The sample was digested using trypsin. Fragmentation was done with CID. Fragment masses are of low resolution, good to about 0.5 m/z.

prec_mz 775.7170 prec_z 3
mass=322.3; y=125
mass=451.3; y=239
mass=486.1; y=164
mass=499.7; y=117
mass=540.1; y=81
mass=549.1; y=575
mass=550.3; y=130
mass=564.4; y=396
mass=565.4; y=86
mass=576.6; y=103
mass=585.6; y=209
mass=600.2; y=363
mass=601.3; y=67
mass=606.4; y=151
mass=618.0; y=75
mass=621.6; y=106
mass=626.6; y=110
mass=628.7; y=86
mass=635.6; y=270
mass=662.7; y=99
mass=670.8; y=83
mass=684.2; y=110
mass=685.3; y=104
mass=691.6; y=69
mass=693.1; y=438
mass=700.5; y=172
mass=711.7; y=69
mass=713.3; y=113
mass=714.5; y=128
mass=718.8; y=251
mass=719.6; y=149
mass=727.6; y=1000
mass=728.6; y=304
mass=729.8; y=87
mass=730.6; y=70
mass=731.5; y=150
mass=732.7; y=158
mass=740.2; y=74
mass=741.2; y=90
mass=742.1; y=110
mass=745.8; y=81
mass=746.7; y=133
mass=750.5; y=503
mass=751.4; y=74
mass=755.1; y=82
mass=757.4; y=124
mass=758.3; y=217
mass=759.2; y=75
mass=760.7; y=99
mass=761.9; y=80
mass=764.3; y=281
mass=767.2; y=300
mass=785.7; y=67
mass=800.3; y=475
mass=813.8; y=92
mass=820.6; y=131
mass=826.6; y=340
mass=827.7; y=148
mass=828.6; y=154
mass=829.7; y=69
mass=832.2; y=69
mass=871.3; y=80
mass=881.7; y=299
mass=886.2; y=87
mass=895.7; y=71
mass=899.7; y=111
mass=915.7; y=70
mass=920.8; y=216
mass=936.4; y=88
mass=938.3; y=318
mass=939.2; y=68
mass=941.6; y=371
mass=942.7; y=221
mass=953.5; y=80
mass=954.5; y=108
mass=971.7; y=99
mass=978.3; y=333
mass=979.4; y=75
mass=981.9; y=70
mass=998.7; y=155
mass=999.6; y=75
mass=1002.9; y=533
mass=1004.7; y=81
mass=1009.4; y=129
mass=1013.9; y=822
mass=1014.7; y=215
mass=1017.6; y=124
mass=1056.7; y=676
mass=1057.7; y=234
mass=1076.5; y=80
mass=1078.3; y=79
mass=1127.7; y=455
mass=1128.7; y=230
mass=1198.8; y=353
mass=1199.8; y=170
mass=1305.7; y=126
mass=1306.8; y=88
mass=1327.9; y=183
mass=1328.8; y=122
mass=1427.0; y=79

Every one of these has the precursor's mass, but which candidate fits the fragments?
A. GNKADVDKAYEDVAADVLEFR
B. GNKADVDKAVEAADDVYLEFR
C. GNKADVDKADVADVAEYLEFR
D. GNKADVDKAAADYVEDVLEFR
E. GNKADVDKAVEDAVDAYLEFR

Select B (GNKADVDKAVEAADDVYLEFR). Ion types: b and y; matched: 20 for A, 32 for B, 22 for C, 19 for D and 28 for E.

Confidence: 0.99
Peak annotations:
322.3: y2
451.3: y3
564.4: y4 or b11++
585.6: b6
600.2: b12++ or y10++
626.6: b13-H2O++
635.6: b13++
693.1: b14++
700.5: b7
727.6: y5
728.6: y5 iso1
750.5: b15++
800.3: b16++
813.8: y14++
826.6: y6
827.7: y6 iso1
828.6: b8
829.7: b8 iso1
871.3: y15++
881.7: b17++
899.7: b9
920.8: y16++
938.3: b18++
941.6: y7
942.7: y7 iso1
978.3: y17++
998.7: b10
999.6: b10 iso1
1002.9: b19++
1013.9: y18++
1056.7: y8
1057.7: y8 iso1
1076.5: b20++
1127.7: y9
1128.7: y9 iso1
1198.8: b12 or y10
1327.9: y11
1328.8: y11 iso1
1427.0: y12